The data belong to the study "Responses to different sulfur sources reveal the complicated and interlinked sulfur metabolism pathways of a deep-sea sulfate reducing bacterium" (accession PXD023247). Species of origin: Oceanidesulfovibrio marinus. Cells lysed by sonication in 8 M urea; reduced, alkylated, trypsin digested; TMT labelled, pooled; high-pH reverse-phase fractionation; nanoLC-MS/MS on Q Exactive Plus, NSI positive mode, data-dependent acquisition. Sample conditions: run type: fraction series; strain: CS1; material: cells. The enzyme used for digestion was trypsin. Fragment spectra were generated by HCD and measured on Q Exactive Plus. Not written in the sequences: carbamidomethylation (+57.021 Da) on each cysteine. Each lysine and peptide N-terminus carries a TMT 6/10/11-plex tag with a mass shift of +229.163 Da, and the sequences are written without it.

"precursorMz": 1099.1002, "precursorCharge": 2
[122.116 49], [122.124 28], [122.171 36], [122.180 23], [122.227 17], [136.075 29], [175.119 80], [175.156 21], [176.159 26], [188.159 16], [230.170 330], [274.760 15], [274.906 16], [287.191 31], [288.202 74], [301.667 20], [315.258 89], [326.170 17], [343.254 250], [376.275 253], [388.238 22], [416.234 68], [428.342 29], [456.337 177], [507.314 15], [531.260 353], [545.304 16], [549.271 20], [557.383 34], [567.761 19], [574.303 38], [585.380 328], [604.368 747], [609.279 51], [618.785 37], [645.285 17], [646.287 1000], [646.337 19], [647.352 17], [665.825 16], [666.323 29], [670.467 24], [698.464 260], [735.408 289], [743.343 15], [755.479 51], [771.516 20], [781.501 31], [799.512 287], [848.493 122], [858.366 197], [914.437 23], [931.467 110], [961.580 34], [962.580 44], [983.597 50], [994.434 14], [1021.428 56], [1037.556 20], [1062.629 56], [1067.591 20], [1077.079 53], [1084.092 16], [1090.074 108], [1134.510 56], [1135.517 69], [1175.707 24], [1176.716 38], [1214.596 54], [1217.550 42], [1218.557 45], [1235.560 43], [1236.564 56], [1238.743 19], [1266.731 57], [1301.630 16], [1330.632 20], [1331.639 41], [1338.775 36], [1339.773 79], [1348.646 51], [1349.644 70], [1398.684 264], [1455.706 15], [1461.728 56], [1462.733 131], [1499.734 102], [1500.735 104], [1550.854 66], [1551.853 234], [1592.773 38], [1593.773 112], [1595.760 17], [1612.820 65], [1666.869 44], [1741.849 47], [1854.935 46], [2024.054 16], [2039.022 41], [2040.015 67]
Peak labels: 175.119: y1, 230.170: whole tag, 288.202: y2, 315.258: a1, 343.254: b1, 428.342: a2, 456.337: b2, 545.304: y4, 557.383: a3, 585.380: b3, 670.467: a4, 698.464: b4, 771.516: a5, 781.501: b5-H2O, 799.512: b5, 914.437: y8-NH3, 931.467: y8, 983.597: b7, 1062.629: b8-H2O, 1214.596: y10, 1266.731: b9, 1301.630: y11, 1398.684: y12, 1499.734: y13, 1500.735: y13 iso1, 1551.853: b12, 1612.820: y14, 1741.849: y15, 1854.935: y16
Sequences that fit:
1. LIEITPSPWPGMTQELR (firm)
Mods: only the fixed ones
Formula: C97[13C]4H162N23[15N]O28S
Precursor error: +1.9 ppm
Matched intensity: 38%
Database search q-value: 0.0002
Source protein: pyruvate carboxylase (E8L03_04525, A0ABX6NCB6)
Position in protein: 249-265
Species: Oceanidesulfovibrio marinus
Likely interfering peptide: GEDDPDYLTIIMPMK [z=2] - 376.275: y1, 416.234: b2, 507.314: y2, 531.260: b3, 604.368: y3, 646.287: b4, 735.408: y4, 743.343: b5, 848.493: y5, 858.366: b6, 961.580: y6, 1021.428: b7, 1134.510: b8, 1175.707: y8, 1235.560: b9, 1338.775: y9, 1348.646: b10, 1461.728: b11, 1550.854: y11, 1592.773: b12